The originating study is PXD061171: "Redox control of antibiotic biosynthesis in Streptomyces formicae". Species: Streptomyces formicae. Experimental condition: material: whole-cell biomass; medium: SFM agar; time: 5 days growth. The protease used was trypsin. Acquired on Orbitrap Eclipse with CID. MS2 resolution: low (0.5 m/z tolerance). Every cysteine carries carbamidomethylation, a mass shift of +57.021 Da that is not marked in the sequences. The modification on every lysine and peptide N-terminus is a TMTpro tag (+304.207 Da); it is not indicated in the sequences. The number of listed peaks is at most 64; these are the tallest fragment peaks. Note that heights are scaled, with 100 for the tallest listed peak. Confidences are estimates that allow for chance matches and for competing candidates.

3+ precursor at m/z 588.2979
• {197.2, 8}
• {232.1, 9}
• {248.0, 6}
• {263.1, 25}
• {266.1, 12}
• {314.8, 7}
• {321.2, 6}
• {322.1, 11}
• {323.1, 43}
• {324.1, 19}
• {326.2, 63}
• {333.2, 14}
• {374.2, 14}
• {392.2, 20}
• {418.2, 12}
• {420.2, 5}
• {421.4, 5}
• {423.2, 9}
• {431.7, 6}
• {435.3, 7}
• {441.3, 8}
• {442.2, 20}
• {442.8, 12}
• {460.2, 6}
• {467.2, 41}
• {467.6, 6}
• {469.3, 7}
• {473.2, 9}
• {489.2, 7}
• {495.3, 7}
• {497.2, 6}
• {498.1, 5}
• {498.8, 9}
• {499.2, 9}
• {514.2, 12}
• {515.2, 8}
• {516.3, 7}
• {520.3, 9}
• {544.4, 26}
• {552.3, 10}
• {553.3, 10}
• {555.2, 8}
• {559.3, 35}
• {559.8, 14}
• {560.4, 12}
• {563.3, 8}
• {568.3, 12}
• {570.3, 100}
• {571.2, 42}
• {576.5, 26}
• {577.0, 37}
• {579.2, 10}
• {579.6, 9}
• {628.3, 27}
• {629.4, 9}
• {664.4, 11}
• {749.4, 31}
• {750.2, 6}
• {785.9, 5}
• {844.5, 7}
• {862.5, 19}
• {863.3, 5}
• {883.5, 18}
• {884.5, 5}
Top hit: EADELGTDPIGGER (99%)
Calculated monoisotopic mass: 1761.8706 Da; Matched intensity: 21%; Bonds covered: 6 of 13; Source protein: Aminodeoxyfutalosine deaminase/Imidazolonepropionase-like composite domain-containing protein (KY5_4698, A0A291QDX5); Residues: 70-83; Taxon: Streptomyces formicae; Order taken from the database: E1-E4, T7-D8, G11-R14
Annotated peaks: y5(2+) = 266.1 | y6(2+) = 314.8 | y4 = 418.2 | y8(2+) = 423.2 | y5-NH3 = 514.2 | b8-H2O(2+) = 559.3 | b8(2+) = 568.3 | y6 = 628.3 | y6 M+1 = 629.4 | b10-H2O(2+) = 664.4 | b4 = 749.4 | b13-H2O(2+) = 785.9 | b5 = 862.5 | b5 M+1 = 863.3